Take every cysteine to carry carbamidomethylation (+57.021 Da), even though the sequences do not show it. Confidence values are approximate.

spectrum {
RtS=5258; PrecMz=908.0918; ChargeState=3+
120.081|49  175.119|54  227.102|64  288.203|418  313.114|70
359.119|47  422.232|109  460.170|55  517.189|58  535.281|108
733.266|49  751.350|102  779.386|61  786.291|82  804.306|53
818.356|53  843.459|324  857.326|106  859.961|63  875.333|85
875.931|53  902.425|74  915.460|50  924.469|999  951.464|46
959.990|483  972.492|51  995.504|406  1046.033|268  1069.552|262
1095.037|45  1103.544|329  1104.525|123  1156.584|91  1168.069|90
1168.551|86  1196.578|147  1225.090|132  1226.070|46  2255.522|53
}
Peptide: GDTGGEDTAAPGRFSFSPEPTLEDIR
Posterior probability: 0.99
Not ruled out: -
Elemental formula: C116H176N32O44 | Calculated mass: 2721.2518 Da | Precursor mass error: +0.6 ppm | Intensity explained: 89% | Cleavages seen: 14 of 25 | Protein: dCTP pyrophosphatase 1 (DCTPP1, Q9H773) | Position in protein: 10-35 | Organism: Homo sapiens | Residues whose order the peaks leave open: G1-T3, P11-F16, P20-D24
Fragment ions: immonium F (120.081), y1+ (175.119), int. PE (227.102), y2+ (288.203), b4-H2O+ (313.114), int. GGED (359.119), y7++ (422.232), b6+ (517.189), y9++ (535.281), b8+ (733.266), b9-H2O+ (786.291), b9+ (804.306), b17-H2O++ (818.356), y7+ (843.459), b10-H2O+ (857.326), b10+ (875.333), parent-NH3+++ (902.425), y16-H2O++ (915.460), y16++ (924.469), y17-NH3++ (951.464), y17++ (959.990), y8+ (972.492), y18++ (995.504), y19++ (1046.033), y9+ (1069.552), y20-NH3++ (1095.037), y20++ (1103.544), y10+ (1156.584), y21++ (1168.069), y22++ (1196.578), y23++ (1225.090)

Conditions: Material from Homo sapiens was analysed. Digested with trypsin. How were the ions fragmented? By HCD.